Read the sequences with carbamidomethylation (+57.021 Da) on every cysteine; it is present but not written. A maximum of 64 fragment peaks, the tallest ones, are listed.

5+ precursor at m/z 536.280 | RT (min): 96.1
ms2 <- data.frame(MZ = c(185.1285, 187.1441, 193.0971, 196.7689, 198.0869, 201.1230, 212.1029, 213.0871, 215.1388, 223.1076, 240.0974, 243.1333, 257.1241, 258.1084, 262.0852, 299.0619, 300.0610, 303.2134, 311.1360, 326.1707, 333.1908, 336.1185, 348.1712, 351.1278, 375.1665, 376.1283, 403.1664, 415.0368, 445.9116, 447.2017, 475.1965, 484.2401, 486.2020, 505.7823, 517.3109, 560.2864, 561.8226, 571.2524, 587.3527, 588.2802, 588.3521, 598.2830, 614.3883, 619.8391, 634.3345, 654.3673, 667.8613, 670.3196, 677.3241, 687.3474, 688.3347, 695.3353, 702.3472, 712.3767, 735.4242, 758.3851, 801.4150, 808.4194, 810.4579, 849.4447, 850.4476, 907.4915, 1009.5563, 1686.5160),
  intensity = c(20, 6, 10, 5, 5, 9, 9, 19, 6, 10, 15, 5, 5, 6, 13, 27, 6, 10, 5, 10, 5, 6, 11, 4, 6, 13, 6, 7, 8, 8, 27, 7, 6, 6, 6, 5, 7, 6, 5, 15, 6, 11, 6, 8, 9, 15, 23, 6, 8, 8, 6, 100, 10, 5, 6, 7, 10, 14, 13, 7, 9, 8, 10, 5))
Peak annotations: internal AQG 257.1241, b2 262.0852, y2 303.2134, internal PDI 326.1707, b3 376.1283, a4 447.2017, b4 475.1965, y4 517.3109, a5 560.2864, y10++ 561.8226, b5-NH3 571.2524, b5 588.2802, y5 654.3673, y12++ 667.8613, b6-NH3 670.3196, b6 687.3474, y6-H2O 735.4242, b7 758.3851, y7 810.4579, y9 1009.5563
Possible identities:
1) TCNVLVALEQQSPDIAQGVHVDRK (prob. 0.99)
Modified residues: only the fixed ones; Elemental formula: C113H189N35O38S; Monoisotopic mass: 2676.3653 Da; Bonds covered: 13 of 23; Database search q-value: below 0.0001; Species: Dicentrarchus labrax; Observed mass: 2676.364 Da

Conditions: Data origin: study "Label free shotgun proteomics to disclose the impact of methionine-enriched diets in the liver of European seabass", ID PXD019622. The sample comes from Dicentrarchus labrax. Sample conditions: material: liver; time: 85 days of feeding. Proteins were cut into peptides with trypsin. Instrument of acquisition: Q Exactive.